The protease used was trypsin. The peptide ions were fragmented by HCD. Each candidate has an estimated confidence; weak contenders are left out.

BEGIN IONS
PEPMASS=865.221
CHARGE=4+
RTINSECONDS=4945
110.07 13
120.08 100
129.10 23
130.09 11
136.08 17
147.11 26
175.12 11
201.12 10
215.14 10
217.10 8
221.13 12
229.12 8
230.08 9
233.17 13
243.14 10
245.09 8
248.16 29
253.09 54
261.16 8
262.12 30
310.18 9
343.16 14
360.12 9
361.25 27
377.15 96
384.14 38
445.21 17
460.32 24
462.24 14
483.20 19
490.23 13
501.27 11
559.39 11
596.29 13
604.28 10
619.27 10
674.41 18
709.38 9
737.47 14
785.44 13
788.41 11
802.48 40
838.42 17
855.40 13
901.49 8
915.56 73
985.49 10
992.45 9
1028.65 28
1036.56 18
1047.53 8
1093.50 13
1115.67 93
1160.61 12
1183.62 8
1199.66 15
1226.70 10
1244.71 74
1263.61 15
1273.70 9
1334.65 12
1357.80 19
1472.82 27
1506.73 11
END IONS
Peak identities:
175.12 y1 +R
604.28 y4 +YEH
788.41 y6 +AI
901.49 y7 +L
1199.66 y10 +GQL
1036.56 y18++
1047.53 b10
1160.61 b11 +I
1273.70 b12 +L
221.13 a2
110.07 imm H
120.08 imm F
136.08 imm Y
Sequence: TFSGNRPSLSILLPSLNAYNIGQLLAIYEHR [highly likely, 90%]
Chemical formula: C157H249N43O45 | Calculated monoisotopic mass: 3456.8518 Da | Explained intensity: 18% | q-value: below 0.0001 | Precursor neutral mass: 3456.855 Da
Likely also present: DHMVLLEFVTAAGITHGMDELYK, charge 3, m/z 864.10; its peaks: y1 147.11, b2 253.09, y2 310.18, b3 384.14, b5 596.29, b6 709.38, b7 838.42, y7 855.40, b8 985.49, y8 992.45, y9 1093.50, y11 1263.61, y12 1334.65, y14 1506.73